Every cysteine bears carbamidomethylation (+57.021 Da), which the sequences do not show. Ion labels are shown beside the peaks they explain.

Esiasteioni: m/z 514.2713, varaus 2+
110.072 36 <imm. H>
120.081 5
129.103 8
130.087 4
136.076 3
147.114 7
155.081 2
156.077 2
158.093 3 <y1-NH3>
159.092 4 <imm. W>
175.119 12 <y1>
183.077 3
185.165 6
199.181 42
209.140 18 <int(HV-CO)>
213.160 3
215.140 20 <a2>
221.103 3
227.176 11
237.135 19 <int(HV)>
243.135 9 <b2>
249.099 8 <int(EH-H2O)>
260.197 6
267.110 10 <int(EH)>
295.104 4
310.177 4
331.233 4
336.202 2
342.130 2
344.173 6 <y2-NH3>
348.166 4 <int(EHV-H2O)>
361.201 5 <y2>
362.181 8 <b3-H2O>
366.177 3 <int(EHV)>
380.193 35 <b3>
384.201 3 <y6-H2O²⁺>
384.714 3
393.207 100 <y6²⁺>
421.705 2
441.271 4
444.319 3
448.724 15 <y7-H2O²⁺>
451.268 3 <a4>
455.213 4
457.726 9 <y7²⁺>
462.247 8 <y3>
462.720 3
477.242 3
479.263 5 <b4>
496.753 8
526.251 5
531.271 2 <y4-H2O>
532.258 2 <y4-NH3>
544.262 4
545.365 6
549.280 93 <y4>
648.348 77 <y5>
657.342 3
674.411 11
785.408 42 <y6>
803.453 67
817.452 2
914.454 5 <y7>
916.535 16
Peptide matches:
- LEHVSTWR (prob. 0.99)
Modified residues: none
Molecular formula: C46H70N14O13
Calculated monoisotopic mass: 1026.5247 Da
Precursor mass error: +3.3 ppm
Intensity explained: 68%
From protein: COMM domain-containing protein 9 (COMMD9, Q9P000)
Protein's organism: Homo sapiens
Observed mass: 1026.528 Da
Order taken from the database: none

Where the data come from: The sample was sourced from Homo sapiens. Fragmentation technique: HCD.